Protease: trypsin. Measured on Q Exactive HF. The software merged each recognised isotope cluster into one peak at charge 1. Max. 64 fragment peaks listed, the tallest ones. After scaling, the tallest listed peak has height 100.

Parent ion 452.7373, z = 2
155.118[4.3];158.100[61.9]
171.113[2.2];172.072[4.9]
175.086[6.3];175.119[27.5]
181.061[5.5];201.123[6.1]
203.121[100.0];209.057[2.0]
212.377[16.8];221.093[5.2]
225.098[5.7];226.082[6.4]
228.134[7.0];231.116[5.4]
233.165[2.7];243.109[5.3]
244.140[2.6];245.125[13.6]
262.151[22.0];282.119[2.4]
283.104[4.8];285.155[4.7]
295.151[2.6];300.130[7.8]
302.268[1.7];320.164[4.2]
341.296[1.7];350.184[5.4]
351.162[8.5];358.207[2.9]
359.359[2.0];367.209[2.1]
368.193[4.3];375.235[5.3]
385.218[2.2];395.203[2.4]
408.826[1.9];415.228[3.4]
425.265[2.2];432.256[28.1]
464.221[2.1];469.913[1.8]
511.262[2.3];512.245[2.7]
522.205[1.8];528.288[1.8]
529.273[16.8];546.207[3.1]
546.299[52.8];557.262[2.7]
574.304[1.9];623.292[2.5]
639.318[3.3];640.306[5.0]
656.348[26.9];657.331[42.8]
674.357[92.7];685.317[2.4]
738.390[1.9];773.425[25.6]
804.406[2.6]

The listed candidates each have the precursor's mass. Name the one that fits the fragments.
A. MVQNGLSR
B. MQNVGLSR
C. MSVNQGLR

The answer is A. Ion matches (b and y): 8 for A, 5 for B and 2 for C.

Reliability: 0.99
Ions assigned: int. GL at 171.113, int. NG at 172.072, y(1) at 175.119, int. LS at 201.123, a(2) at 203.121, int. VQ at 228.134, b(2) at 231.116, int. QN at 243.109, y(2)-H2O at 244.140, y(2)-NH3 at 245.125, y(2) at 262.151, int. NGL at 285.155, int. QNG at 300.130, y(3)-NH3 at 358.207, y(3) at 375.235, y(4)-NH3 at 415.228, y(4) at 432.256, y(5)-H2O at 528.288, y(5)-NH3 at 529.273, y(5) at 546.299, y(6)-H2O at 656.348, y(6)-NH3 at 657.331, y(6) at 674.357, y(7) at 773.425